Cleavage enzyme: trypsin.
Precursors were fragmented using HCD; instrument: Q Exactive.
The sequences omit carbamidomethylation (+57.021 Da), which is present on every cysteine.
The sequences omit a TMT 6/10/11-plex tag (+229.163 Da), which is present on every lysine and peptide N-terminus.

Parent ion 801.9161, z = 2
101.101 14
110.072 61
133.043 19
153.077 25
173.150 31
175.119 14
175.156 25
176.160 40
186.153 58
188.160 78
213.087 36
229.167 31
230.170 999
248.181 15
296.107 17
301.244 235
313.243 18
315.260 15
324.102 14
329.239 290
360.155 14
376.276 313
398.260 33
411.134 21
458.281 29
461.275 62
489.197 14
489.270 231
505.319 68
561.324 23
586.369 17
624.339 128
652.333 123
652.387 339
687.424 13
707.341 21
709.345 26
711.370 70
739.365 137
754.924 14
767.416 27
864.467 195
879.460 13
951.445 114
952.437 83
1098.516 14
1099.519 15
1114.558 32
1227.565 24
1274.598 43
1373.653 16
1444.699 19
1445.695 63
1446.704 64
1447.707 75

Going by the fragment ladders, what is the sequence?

The 2+ precursor at m/z 801.9161 corresponds to a neutral mass of 1601.818 Da.

We read the y series from the C-terminus, starting from water plus a proton (19.018):
y1 376.276: +357.258 = K(+229.16)
y2 505.319: +129.043 = E
y3 652.387: +147.068 = F
y4 767.416: +115.029 = D
y5 864.467: +97.051 = P
y7 1114.558: +250.091 = tentatively S + Y, order unknown
y8 1274.598: +160.040 = C(+57.02)
Taking the last y ion from MH+ leaves 328.23 = V with the terminal +229.16

b series, read from the N-terminus, beginning at a proton (1.007):
b1 329.239: +328.232 = V with the terminal +229.16
b2 489.270: +160.031 = C(+57.02)
b3 652.333: +163.063 = Y
b4 739.365: +87.032 = S
b6 951.445: +212.080 = tentatively D + P, order unknown
b7 1098.516: +147.071 = F
b8 1227.565: +129.049 = E
Between the last b ion and the whole peptide (MH+ - H2O): 357.25 = K(+229.16)

The peptide VCYSPDFEK is the match, with a theoretical mass of 1601.817 Da.

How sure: 0.99
Peak assignments:
230.170 tag ion
652.387 y3
376.276 y1
329.239 b1
301.244 a1
489.270 b2
864.467 y5
739.365 b4
624.339 a3
652.333 b3
951.445 b6
711.370 a4
505.319 y2
461.275 a2
1274.598 y8
213.087 internal-PD
1114.558 y7
767.416 y4
1227.565 b8
411.134 internal-CYS
133.043 imm. C(cam)
296.107 internal-CY-CO
1099.519 b7 isotope
360.155 internal-PDF
489.197 internal-PDFE
324.102 internal-CY
1098.516 b7